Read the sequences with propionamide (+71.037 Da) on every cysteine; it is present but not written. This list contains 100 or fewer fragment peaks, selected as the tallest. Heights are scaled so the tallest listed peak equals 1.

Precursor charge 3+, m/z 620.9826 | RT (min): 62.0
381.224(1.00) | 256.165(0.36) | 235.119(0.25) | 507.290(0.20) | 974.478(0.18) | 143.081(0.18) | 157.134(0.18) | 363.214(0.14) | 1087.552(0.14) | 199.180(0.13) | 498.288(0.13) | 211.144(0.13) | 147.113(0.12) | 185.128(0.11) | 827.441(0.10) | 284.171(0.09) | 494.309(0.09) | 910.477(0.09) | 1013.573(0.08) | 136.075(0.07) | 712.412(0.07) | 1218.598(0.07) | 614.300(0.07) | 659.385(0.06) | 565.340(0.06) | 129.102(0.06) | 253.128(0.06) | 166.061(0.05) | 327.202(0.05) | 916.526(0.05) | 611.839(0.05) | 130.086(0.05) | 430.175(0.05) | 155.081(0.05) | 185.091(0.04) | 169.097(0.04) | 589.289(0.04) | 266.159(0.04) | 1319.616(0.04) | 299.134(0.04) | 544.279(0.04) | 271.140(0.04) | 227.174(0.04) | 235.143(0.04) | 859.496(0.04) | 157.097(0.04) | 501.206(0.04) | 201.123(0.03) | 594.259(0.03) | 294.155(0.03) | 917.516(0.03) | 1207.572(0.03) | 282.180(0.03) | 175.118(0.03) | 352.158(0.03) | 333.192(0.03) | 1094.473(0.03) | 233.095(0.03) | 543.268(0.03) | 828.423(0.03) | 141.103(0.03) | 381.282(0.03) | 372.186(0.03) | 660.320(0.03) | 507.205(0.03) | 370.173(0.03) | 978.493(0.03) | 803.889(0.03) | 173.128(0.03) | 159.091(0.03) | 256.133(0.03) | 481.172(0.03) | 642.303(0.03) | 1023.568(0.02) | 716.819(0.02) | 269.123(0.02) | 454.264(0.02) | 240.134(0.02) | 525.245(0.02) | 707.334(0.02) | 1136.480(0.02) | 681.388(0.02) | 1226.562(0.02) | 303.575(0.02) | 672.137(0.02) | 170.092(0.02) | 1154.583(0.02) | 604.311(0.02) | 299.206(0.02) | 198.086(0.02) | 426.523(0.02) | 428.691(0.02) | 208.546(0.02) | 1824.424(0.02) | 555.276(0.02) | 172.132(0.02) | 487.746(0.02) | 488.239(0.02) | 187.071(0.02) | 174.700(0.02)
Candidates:
- AALAGGTTMIM[Oxidation]DFAIPHK (confidence 0.99)
Chemical formula: C82H133N21O24S2
Precursor error: -0.8 ppm
Matched intensity: 58%
Backbone bonds with an ion: 14 of 17
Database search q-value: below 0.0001
From protein: Dihydropyrimidinase (DPYS, E1BFN6)
Position in protein: 126-143
Protein's organism: Bos taurus
Residues the ladder does not order: G5-T7
Interpreted peaks:
- 129.102: y1-H2O
- 130.086: y1-NH3
- 143.081: b2
- 147.113: y1
- 157.134: internal-AL-CO
- 185.128: internal-AL
- 211.144: internal-IP
- 233.095: internal-TM
- 235.119: internal-PH
- 256.165: b3
- 266.159: y2-H2O
- 282.180: internal-AIP
- 284.171: y2
- 299.206: a4
- 327.202: b4
- 363.214: y3-H2O
- 381.224: y3
- 481.172: internal-M[Oxidation]DFA
- 487.746: y8^2
- 494.309: y4
- 544.279: y9^2
- 565.340: y5
- 660.320: y11^2
- 712.412: y6
- 827.441: y7
- 910.477: y8-CH4SO
- 974.478: y8
- 1087.552: y9
- 1218.598: y10

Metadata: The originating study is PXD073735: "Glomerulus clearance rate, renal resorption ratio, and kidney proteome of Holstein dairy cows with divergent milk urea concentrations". Derived from Bos taurus. Recorded for this sample: strain: German Holstein; material: kidney cortex and medulla; medium: total mixed ration, 15% crude protein. For digestion, trypsin was used. Mass spectrometer: Q Exactive HF.